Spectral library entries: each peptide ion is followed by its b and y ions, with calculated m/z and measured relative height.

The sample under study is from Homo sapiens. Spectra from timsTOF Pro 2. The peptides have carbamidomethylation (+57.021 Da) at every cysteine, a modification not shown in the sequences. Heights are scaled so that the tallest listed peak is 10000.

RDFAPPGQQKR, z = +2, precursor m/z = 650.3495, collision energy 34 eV
272.135; 4023 (b2) / 490.241; 10000 (b4) / 713.405; 2683 (y6) / 741.368; 8535 (b7) / 810.458; 2561 (y7) / 881.495; 8779 (y8) / 997.485; 5366 (b9) / 1028.564; 5366 (y9)
1125.580; 3779 (b10) / 1143.591; 3171 (y10)

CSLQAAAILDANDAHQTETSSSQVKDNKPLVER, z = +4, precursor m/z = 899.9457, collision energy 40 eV
248.070; 4949 (b2) / 361.154; 2122 (b3) / 428.256; 4749 (y7^2) / 485.769; 7373 (y8^2) / 489.213; 3132 (b4) / 549.817; 7173 (y9^2) / 560.250; 2524 (b5) / 613.367; 5757 (y5)
631.287; 1010 (b6) / 702.324; 2727 (b7) / 855.505; 1111 (y7) / 959.497; 2323 (y17^2) / 1023.527; 1414 (y18^2) / 1092.056; 2524 (y19^2) / 1098.627; 2930 (y9) / 1127.575; 2323 (y20^2)
1185.088; 2524 (y21^2) / 1197.695; 2627 (y10) / 1242.110; 5049 (y22^2) / 1391.684; 1313 (y25^2) / 1448.226; 10000 (y26^2) / 1687.897; 1010 (y15)

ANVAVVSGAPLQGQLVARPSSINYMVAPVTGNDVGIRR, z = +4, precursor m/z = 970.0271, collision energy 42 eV
285.156; 7800 (b3) / 356.193; 10000 (b4) / 455.261; 4755 (b5) / 554.330; 8903 (b6) / 600.394; 2439 (y5) / 627.849; 5000 (y12^2) / 641.362; 1219 (b7) / 677.383; 5242 (y13^2)
769.420; 6704 (b9) / 981.515; 6581 (y18^2) / 1073.557; 3413 (y20^2)

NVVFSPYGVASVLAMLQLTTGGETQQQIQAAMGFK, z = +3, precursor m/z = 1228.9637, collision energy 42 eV
313.187; 6060 (b3) / 351.203; 5908 (y3) / 482.243; 4697 (y4) / 547.287; 8032 (b5) / 553.280; 3940 (y5) / 624.317; 10000 (y6) / 752.376; 9243 (y7) / 865.460; 1515 (y8)
963.493; 4092 (b9) / 1121.577; 3940 (y10) / 1333.715; 4092 (b13) / 1350.683; 5000 (y12) / 1411.233; 3940 (y27^2) / 1536.748; 5757 (y14) / 1648.877; 1666 (b16)

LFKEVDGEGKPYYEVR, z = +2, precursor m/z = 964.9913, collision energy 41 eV
274.187; 5957 (y2) / 617.366; 10000 (b5) / 732.393; 2554 (b6) / 826.409; 2128 (y6) / 975.478; 9360 (b9) / 1103.573; 5107 (b10) / 1140.568; 2128 (y9) / 1197.590; 2340 (y10)
1312.617; 4255 (y11)

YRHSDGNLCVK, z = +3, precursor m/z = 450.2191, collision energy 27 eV
272.635; 10000 (b4^2) / 330.148; 1493 (b5^2) / 358.659; 7017 (b6^2) / 406.212; 4329 (y3) / 457.231; 3730 (b3) / 544.263; 3730 (b4) / 659.290; 4626 (b5) / 830.354; 3582 (b7)

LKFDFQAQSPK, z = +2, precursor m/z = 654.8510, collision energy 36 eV
242.186; 3853 (b2) / 244.166; 7246 (y2) / 331.198; 5596 (y3) / 389.255; 9355 (b3) / 459.256; 5781 (y4) / 504.282; 5044 (b4) / 530.293; 10000 (y5) / 651.350; 2844 (b5)
658.352; 4036 (y6) / 805.420; 6328 (y7) / 920.447; 6787 (y8) / 978.504; 1926 (b8) / 1065.536; 1009 (b9) / 1067.516; 8164 (y9) / 1195.611; 2477 (y10)

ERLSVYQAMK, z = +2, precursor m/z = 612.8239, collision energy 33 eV
349.190; 6948 (y3) / 477.249; 7964 (y4) / 585.336; 10000 (b5) / 640.312; 3899 (y5) / 739.381; 3899 (y6) / 748.399; 4067 (b6) / 876.457; 6777 (b7) / 939.497; 8643 (y8)
947.495; 7627 (b8) / 1078.535; 1864 (b9)

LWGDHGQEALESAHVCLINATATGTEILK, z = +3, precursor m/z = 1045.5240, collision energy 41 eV
300.171; 5386 (b2) / 373.281; 3955 (y3) / 472.219; 4724 (b4) / 609.278; 4944 (b5) / 761.440; 1318 (y7) / 815.884; 3076 (b15^2) / 906.488; 10000 (y17^2) / 933.525; 1208 (y9)
1152.047; 1099 (b21^2) / 1238.090; 4944 (b23^2) / 1394.634; 1208 (b13) / 1494.730; 8242 (b28^2)

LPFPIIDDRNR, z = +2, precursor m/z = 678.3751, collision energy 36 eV
289.162; 7144 (y2) / 358.213; 2307 (b3) / 445.263; 10000 (y3) / 455.265; 2637 (b4) / 560.290; 5166 (y4) / 568.349; 5166 (b5) / 675.317; 4504 (y5) / 788.401; 1208 (y6)
796.460; 1099 (b7) / 998.538; 4614 (y8) / 1145.606; 5605 (y9) / 1181.631; 1318 (b10)

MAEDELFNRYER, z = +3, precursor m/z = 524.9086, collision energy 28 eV
369.188; 5942 (y5^2) / 442.722; 2573 (y6^2) / 467.225; 2871 (y3) / 499.264; 4355 (y7^2) / 563.786; 4158 (y8^2) / 621.299; 7822 (y9^2) / 685.820; 10000 (y10^2) / 721.339; 8711 (y11^2)

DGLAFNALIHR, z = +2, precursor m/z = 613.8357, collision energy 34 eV
286.140; 7266 (b3) / 312.178; 5674 (y2) / 357.177; 547 (b4) / 425.262; 8311 (y3) / 504.245; 696 (b5) / 538.346; 3184 (y4) / 609.383; 9902 (y5) / 618.288; 1841 (b6)
689.325; 497 (b7) / 723.426; 10000 (y6) / 870.494; 9800 (y7) / 941.532; 3931 (y8) / 1054.616; 696 (y9)